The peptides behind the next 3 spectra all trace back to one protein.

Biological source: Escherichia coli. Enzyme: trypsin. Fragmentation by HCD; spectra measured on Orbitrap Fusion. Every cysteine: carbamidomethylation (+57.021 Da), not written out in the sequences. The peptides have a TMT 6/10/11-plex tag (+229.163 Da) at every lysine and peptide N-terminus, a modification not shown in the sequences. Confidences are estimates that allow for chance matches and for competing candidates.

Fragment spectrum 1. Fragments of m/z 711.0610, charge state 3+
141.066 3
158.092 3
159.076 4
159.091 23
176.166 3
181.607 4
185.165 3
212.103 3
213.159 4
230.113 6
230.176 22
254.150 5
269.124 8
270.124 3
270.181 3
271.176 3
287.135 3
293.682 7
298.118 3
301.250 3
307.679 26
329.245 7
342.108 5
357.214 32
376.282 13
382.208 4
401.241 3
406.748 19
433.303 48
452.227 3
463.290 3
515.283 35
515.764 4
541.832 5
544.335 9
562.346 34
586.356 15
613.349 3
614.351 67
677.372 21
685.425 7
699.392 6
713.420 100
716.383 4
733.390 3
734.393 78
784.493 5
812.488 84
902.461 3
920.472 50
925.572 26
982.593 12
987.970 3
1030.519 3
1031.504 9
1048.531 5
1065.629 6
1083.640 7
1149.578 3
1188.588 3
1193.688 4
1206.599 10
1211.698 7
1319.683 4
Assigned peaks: [(141.066, "internal GT-H2O"), (159.076, "internal GT"), (159.091, "immonium W"), (185.165, "internal VL-CO"), (212.103, "internal TQ-H2O"), (213.159, "internal VL"), (230.113, "internal TQ"), (269.124, "internal GTQ-H2O"), (270.181, "internal VLG"), (287.135, "internal GTQ"), (376.282, "y1+"), (401.241, "b2+"), (433.303, "y2+"), (452.227, "y6-NH3++"), (515.283, "b3+"), (515.764, "y7-H2O++"), (544.335, "y3-H2O+"), (562.346, "y3+"), (586.356, "a4+"), (614.351, "b4+"), (677.372, "y4+"), (685.425, "a5+"), (713.420, "b5+"), (716.383, "y5-H2O+"), (734.393, "y5+"), (784.493, "a6+"), (812.488, "b6+"), (902.461, "y6-H2O+"), (920.472, "y6+"), (925.572, "b7+"), (982.593, "b8+"), (1030.519, "y7-H2O+"), (1031.504, "y7-NH3+"), (1048.531, "y7+"), (1065.629, "b9-H2O+"), (1083.640, "b9+"), (1149.578, "y8+"), (1188.588, "y9-H2O+"), (1193.688, "b10-H2O+"), (1206.599, "y9+"), (1211.698, "b10+"), (1319.683, "y10+")]
Sequences that fit:
- GNNVVVLGTQWGDEGK (secure, 99%)

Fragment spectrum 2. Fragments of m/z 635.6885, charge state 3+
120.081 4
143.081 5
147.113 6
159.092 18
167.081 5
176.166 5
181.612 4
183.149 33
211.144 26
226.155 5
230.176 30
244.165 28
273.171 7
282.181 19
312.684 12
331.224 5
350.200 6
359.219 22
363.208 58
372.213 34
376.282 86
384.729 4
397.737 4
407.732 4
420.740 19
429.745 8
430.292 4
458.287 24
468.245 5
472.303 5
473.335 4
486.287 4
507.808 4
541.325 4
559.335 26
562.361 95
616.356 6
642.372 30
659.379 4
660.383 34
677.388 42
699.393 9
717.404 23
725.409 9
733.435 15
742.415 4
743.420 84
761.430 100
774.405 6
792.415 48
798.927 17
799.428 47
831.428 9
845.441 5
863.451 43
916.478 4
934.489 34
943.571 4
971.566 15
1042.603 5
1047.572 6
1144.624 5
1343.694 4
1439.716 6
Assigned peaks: [(143.081, "internal AA"), (159.092, "immonium W"), (183.149, "internal PL-CO"), (211.144, "internal PL"), (273.171, "y2-NH3++"), (282.181, "internal PLA"), (331.224, "a1+"), (359.219, "b1+"), (376.282, "y1+"), (430.292, "a2+"), (458.287, "b2+"), (468.245, "internal PLAAD"), (541.325, "b3-H2O+"), (559.335, "b3+"), (562.361, "y2+"), (642.372, "b4-H2O+"), (659.379, "y3-H2O+"), (660.383, "b4+"), (677.388, "y3+"), (733.435, "a5+"), (743.420, "b5-H2O+"), (761.430, "b5+"), (774.405, "y4-H2O+"), (792.415, "y4+"), (845.441, "y5-H2O+"), (863.451, "y5+"), (916.478, "y6-H2O+"), (934.489, "y6+"), (943.571, "a7+"), (971.566, "b7+"), (1042.603, "b8+"), (1047.572, "y7+"), (1144.624, "y8+"), (1343.694, "b11+")]
Sequences that fit:
- EVTTTPLAADDWK (secure, 99%)

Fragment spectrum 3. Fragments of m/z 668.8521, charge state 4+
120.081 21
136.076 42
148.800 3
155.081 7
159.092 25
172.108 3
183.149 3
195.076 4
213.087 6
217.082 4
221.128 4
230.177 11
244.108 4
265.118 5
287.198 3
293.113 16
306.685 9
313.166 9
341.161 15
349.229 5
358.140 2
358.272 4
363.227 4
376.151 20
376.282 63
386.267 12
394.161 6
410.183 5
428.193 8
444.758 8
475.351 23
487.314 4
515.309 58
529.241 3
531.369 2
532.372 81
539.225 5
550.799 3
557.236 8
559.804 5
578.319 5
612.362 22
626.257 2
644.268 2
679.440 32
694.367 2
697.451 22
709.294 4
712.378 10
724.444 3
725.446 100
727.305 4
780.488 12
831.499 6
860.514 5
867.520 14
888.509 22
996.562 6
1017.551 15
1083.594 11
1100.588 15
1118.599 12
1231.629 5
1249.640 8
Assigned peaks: [(120.081, "immonium F"), (136.076, "immonium Y"), (155.081, "internal PG"), (159.092, "immonium W"), (217.082, "internal SE"), (244.108, "internal GW"), (265.118, "internal YE-CO"), (287.198, "b1+"), (293.113, "internal YE"), (341.161, "internal PGW"), (358.272, "a2+"), (376.151, "internal YET-H2O"), (376.282, "y1+"), (386.267, "b2+"), (394.161, "internal YET"), (428.193, "internal PGWS"), (475.351, "y2+"), (487.314, "a3+"), (515.309, "b3+"), (532.372, "y3+"), (557.236, "internal PGWSE"), (612.362, "b4+"), (679.440, "y4+"), (697.451, "a5+"), (712.378, "y11++"), (725.446, "b5+"), (780.488, "y5+"), (860.514, "a6+"), (867.520, "y6+"), (888.509, "b6+"), (996.562, "y7+"), (1017.551, "b7+"), (1083.594, "y8+"), (1100.588, "b8-H2O+"), (1118.599, "b8+"), (1231.629, "b9-H2O+"), (1249.640, "b9+")]
Sequences that fit:
- GVEPIYETMPGWSESTFGVK (secure, 99%)

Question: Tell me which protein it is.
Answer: Adenylosuccinate synthetase (purA, P0A7D6).

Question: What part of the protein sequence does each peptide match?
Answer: GNNVVVLGTQWGDEGK (2-17), EVTTTPLAADDWK (355-367), GVEPIYETMPGWSESTFGVK (368-387).

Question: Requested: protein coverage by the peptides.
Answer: 49 of 432 amino acid residues (11%).